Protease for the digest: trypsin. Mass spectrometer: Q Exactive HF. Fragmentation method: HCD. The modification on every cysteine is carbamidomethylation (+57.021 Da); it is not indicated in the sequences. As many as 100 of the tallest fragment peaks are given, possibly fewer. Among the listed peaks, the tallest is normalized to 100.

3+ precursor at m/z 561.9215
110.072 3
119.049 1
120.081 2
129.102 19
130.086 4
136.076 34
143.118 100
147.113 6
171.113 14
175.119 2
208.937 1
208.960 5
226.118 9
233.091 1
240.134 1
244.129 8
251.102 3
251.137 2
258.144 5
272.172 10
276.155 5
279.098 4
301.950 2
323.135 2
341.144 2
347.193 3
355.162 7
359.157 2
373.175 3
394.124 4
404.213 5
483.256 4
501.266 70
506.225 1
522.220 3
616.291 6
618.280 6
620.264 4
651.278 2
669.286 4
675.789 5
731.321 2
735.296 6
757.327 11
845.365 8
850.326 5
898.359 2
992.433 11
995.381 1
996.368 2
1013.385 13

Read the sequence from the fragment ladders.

A precursor at m/z 561.9215 with charge 3+ means a neutral mass of 1682.743 Da.

With water plus a proton (19.018) as the starting point, the y ladder from the C-terminus reads:
y1 147.113: +128.095 = K
y2 276.155: +129.042 = E
y3 347.193: +71.038 = A
y4 404.213: +57.020 = G
y5 501.266: +97.053 = P
y6 616.291: +115.025 = D
y7 731.321: +115.030 = D
y8 845.365: +114.044 = N
y9 992.433: +147.068 = F
The whole peptide (MH+) lies 691.32 above the last y ion, matching a gap, left open

Sequence with mass gaps: [691.32 Da]FNDDPGAEK.

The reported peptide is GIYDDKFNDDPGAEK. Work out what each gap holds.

The gap of 691.32 is GIYDDK, calculated 691.318.
Its calculated mass is 1682.742 Da, and the precursor gives 1682.743.

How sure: 99%
Marked peaks: 120.081 -> immonium F | 129.102 -> y1-H2O | 130.086 -> y1-NH3 | 136.076 -> immonium Y | 143.118 -> a2 | 147.113 -> y1 | 171.113 -> b2 | 226.118 -> internal PGA | 244.129 -> internal DK | 251.102 -> internal YD-CO | 251.137 -> y5++ | 258.144 -> y2-H2O | 276.155 -> y2 | 279.098 -> internal YD | 341.144 -> internal DPGA | 347.193 -> y3 | 355.162 -> internal PGAE | 359.157 -> internal DDK | 394.124 -> internal YDD | 404.213 -> y4 | 483.256 -> y5-H2O | 501.266 -> y5 | 506.225 -> internal DDKF | 522.220 -> internal YDDK | 616.291 -> y6 | 618.280 -> y11++ | 669.286 -> b12++ | 675.789 -> y12++ | 731.321 -> y7 | 757.327 -> y13++ | 845.365 -> y8 | 992.433 -> y9